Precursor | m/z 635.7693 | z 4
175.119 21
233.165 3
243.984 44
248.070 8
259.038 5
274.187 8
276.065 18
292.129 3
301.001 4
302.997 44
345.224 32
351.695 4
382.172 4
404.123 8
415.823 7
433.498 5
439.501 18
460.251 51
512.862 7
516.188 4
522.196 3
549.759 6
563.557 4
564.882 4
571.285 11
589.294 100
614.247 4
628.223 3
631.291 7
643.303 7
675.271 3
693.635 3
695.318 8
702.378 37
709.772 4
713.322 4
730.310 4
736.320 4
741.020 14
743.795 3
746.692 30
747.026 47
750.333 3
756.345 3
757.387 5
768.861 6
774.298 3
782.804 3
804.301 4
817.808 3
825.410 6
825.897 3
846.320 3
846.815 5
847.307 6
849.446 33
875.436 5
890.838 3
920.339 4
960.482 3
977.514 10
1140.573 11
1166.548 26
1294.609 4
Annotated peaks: y1 175.119; a2 248.070; y2 274.187; b2 276.065; QY internal 292.129; y3 345.224; y6^2 351.695; b3 404.123; y4 460.251; y5-H2O 571.285; y5 589.294; y6 702.378; b13^2 846.320; b13^2 iso1 846.815; y7 849.446; y8-NH3 960.482; y8 977.514; y9 1140.573
Best match: DC[Carbamidomethyl]QLNAHKDHQYQFLEDAVR with an iron(III) ion in place of three protons (+52.911 Da); the site is not settled
Chance of being right: 0.90
Neutral mass: 2539.048 Da

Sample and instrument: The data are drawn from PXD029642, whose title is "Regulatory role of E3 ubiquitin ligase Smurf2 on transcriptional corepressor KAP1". Source species: Homo sapiens. Cleavage enzyme: trypsin. Instrument: Q Exactive, HCD.